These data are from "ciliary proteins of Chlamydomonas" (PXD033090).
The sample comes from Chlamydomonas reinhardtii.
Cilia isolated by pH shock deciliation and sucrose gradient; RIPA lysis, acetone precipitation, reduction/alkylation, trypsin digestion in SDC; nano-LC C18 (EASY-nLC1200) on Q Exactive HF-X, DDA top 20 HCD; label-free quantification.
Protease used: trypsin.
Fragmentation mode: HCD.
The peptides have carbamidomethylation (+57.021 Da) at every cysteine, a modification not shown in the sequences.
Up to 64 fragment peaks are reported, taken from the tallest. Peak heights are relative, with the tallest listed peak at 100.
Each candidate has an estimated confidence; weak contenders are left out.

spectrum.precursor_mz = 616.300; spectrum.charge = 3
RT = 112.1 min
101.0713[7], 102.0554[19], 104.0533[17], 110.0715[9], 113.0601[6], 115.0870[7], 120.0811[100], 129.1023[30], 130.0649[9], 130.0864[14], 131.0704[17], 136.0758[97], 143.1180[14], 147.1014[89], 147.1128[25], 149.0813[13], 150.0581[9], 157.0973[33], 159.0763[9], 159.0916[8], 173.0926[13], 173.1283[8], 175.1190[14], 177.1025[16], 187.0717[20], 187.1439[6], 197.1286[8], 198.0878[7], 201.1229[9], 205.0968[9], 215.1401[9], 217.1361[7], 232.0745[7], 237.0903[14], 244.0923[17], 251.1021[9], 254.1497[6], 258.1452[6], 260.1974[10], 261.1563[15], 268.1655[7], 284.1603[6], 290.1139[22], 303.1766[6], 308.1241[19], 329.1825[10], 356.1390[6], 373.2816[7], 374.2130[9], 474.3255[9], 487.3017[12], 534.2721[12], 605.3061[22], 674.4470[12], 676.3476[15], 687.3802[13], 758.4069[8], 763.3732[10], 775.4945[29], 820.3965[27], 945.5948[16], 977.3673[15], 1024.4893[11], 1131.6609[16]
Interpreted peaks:
m/z 147.1128: y1 +K
m/z 261.1563: y2 +N
m/z 534.2721: y4 +CI
m/z 605.3061: y5 +A
m/z 676.3476: y6 +A
m/z 763.3732: y7 +S
m/z 820.3965: y8 +G
m/z 1024.4893: y10 +GF
m/z 308.1241: b3 +GSY
m/z 129.1023: y1-H2O
m/z 130.0864: y1-NH3
m/z 290.1139: b3-H2O
m/z 329.1825: internal TAVG
m/z 104.0533: imm(M)
m/z 120.0811: imm(F)
m/z 136.0758: imm(Y)
Match: GSYMITAVGFGSAACINK
Estimated probability: 99%
Modifications: only the fixed ones
Molecular formula: C80H127N21O25S2
Calculated mass: 1845.8753 Da
Intensity explained: 42%
From protein: Fungal lipase-type domain-containing protein (CHLRE_09g390615v5, A0A2K3DE56)
Organism: Chlamydomonas reinhardtii
Measured neutral mass: 1845.878 Da